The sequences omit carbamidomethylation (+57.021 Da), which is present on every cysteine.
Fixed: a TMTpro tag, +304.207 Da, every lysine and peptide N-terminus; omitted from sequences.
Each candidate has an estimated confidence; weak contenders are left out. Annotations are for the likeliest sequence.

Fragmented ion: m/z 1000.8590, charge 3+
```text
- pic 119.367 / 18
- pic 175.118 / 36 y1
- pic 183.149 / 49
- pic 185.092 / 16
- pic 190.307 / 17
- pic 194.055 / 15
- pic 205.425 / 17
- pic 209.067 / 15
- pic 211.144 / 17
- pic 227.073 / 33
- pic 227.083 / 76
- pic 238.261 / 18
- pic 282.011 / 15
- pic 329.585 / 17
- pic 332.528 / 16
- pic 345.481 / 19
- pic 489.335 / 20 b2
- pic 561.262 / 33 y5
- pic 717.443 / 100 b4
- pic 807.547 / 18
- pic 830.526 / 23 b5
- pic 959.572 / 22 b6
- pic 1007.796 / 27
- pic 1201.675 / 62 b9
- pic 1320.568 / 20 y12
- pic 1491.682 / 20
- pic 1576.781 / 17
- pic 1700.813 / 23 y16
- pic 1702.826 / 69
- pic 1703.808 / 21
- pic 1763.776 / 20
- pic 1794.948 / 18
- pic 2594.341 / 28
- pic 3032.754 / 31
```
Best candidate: LALDLEANGVPIIGTSPDMIDAAEDR [very likely]
PTMs: only the fixed ones; Matched intensity: 35%; Order not fixed by the main ion series: L1-A2, L3-D4, A7-G9, P11-G14, T15-D21, A22-D25

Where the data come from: Enzymatic digestion was performed using trypsin. Data acquired on Orbitrap Exploris 480. Multiply charged fragments may be listed at their singly charged m/z, since the data were charge-deconvoluted.